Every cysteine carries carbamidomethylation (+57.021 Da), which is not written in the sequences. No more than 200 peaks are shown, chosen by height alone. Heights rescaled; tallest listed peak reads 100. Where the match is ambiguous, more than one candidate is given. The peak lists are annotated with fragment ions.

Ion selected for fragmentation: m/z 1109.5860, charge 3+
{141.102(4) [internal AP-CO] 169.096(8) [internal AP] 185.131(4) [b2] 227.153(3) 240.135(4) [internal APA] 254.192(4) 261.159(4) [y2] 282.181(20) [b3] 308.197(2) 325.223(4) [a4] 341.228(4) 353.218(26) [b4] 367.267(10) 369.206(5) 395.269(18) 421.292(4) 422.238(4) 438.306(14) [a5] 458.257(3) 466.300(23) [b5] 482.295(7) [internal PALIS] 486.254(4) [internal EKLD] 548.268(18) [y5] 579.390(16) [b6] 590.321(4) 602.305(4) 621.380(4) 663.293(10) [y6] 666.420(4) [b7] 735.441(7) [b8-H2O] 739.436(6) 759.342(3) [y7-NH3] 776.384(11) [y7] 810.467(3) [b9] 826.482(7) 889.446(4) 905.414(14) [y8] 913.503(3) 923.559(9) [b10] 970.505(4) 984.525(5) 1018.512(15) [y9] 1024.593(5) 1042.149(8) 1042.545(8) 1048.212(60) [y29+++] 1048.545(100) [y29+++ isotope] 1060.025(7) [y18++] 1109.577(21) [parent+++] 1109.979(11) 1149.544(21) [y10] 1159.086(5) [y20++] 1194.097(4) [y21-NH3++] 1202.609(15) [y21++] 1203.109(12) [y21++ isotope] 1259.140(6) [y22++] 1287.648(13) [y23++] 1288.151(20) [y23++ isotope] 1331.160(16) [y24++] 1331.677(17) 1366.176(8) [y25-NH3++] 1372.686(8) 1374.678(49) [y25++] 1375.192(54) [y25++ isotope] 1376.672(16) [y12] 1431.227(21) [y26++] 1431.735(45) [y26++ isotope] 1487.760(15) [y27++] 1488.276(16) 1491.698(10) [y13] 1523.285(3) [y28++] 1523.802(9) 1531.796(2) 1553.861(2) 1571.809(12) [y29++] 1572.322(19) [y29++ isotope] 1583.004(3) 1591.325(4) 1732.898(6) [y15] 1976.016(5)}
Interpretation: IAPALISSGISVVEQEKLDNLMLELDGTENK
Match probability: 99%
Mass error: +1.0 ppm
Explained intensity: 80%
Bonds covered: 21 of 30
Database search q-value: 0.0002
Protein match: Gamma-enolase (Eno2, P17183)
Position in protein: 73-103
Species: Mus musculus
Observed mass: 3325.736 Da

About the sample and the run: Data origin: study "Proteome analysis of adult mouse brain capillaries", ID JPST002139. This sample is of Mus musculus origin. For digestion, trypsin was used. Note that the instrument was TripleTOF 5600.